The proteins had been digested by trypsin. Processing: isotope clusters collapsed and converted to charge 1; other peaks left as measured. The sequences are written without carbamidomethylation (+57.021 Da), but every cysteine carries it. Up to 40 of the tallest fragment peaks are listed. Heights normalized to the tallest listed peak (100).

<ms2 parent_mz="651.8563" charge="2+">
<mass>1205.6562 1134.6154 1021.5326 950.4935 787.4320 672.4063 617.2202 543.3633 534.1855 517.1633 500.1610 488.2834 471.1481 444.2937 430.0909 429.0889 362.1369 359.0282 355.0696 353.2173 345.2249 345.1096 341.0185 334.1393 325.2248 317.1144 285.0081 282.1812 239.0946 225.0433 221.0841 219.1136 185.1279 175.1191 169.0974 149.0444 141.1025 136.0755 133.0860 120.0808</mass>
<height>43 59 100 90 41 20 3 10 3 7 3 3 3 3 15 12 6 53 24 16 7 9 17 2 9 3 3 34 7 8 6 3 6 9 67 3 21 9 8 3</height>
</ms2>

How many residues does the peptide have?
It contains 12 residues.

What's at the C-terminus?
It is arginine (R).

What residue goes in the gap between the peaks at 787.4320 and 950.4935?
That is a gap of 163.0615, so it matches tyrosine (Y) (residue mass 163.0633).

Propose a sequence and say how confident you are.
- PALAYDEVVAVR, 99%

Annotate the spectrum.
1021.5326: y9, 950.4935: y8, 169.0974: b2, 1134.6154: y10, 1205.6562: y11, 787.4320: y7, 282.1812: b3, 141.1025: a2, 672.4063: y6, 353.2173: b4, 543.3633: y5, 325.2248: a4, 175.1191: y1, 136.0755: immonium Y, 345.2249: y3, 185.1279: int(AL), 444.2937: y4

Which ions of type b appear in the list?
b2, b3 and b4.

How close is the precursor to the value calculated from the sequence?
Computed m/z 651.8563, giving +0.1 ppm error.